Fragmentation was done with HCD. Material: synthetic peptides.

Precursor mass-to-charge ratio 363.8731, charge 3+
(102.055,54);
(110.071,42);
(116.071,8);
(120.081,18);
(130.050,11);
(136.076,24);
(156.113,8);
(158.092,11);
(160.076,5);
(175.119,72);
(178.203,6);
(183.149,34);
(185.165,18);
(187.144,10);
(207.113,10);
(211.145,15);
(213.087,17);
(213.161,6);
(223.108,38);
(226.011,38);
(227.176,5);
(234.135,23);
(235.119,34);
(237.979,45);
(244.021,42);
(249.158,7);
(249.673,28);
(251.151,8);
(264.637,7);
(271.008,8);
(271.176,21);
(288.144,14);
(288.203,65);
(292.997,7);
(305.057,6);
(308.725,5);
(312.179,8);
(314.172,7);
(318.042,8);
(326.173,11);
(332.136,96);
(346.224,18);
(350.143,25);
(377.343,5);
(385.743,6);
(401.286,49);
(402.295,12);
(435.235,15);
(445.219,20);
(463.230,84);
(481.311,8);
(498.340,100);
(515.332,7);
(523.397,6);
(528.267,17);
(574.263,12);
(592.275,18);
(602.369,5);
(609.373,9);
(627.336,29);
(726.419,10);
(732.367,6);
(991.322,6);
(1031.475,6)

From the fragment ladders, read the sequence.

Precursor m/z 363.8731 at 3+ works out to 1088.597 Da neutral mass.

y series | from C-terminus | start H2O + H+ (19.018):
y1 175.119: +156.101 = R
y2 288.203: +113.084 = L/I
y3 401.286: +113.083 = L/I
y4 498.340: +97.054 = P
From the final y ion to the whole peptide (MH+): 591.26 = a stretch that the mass alone does not identify

b series, N-terminal residue first, counted from a proton (1.007):
b2 235.119: +234.112 = a gap (could be A + Y, or F + S, or H + P, in either order)
b3 350.143: +115.024 = D
b4 463.230: +113.087 = L/I
b5 592.275: +129.045 = E

These steps get as far as <gap 234.112>DLEPLLR, leaving the gaps open. Leu and Ile weigh the same, so both are written L.

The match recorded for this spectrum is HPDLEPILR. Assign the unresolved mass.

HP accounts for the 234.112 gap (calc. 234.112).
The whole peptide comes to 1088.598 Da, against 1088.597 measured.

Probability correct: 0.99
Peaks accounted for: 102.055 is imm. E | 110.071 is imm. H | 158.092 is y1-NH3+ | 175.119 is y1+ | 183.149 is internal PI-CO | 211.145 is internal PI | 213.087 is internal PD | 227.176 is internal IL | 235.119 is b2+ | 249.673 is y4++ | 271.176 is y2-NH3+ | 288.203 is y2+ | 326.173 is internal PDL | 332.136 is b3-H2O+ | 350.143 is b3+ | 401.286 is y3+ | 435.235 is a4+ | 445.219 is b4-H2O+ | 463.230 is b4+ | 481.311 is y4-NH3+ | 498.340 is y4+ | 574.263 is b5-H2O+ | 592.275 is b5+ | 609.373 is y5-H2O+